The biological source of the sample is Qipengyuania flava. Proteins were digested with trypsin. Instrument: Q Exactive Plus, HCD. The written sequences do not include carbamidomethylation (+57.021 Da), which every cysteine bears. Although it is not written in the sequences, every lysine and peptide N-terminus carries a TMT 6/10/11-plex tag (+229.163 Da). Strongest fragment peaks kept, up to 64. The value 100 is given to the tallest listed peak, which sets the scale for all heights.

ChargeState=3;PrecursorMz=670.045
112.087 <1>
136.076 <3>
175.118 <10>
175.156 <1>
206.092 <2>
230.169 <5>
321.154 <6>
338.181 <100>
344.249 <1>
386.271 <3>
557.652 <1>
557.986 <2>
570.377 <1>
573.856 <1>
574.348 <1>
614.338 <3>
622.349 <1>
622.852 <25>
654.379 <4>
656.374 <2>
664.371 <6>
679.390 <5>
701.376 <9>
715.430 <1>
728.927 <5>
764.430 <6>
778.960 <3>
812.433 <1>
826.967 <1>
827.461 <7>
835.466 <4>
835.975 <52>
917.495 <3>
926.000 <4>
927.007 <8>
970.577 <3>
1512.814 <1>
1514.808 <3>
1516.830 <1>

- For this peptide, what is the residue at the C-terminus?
  R (arginine).

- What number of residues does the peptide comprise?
  13 residues long.

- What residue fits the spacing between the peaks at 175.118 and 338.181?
  Subtraction gives 163.063, which matches the residue mass of tyrosine (Y) (163.063).

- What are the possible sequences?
  RAEDKADLVVDYR (confidence 0.99)

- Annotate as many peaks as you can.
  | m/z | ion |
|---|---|
| 112.087 | immonium R-17 |
| 136.076 | immonium Y |
| 175.118 | y1 |
| 230.169 | cleaved tag |
| 321.154 | y2-17 |
| 338.181 | y2 |
| 386.271 | b1 |
| 614.338 | b7-17^2 |
| 622.852 | b7^2 |
| 654.379 | y9^2 |
| 664.371 | precursor-17^3 |
| 679.390 | b8^2 |
| 701.376 | b4 |
| 728.927 | b9^2 |
| 764.430 | y6 |
| 826.967 | b11-18^2 |
| 827.461 | b11-17^2 |
| 835.975 | b11^2 |

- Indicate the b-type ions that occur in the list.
  b1, b4, b7, b8, b9 and b11.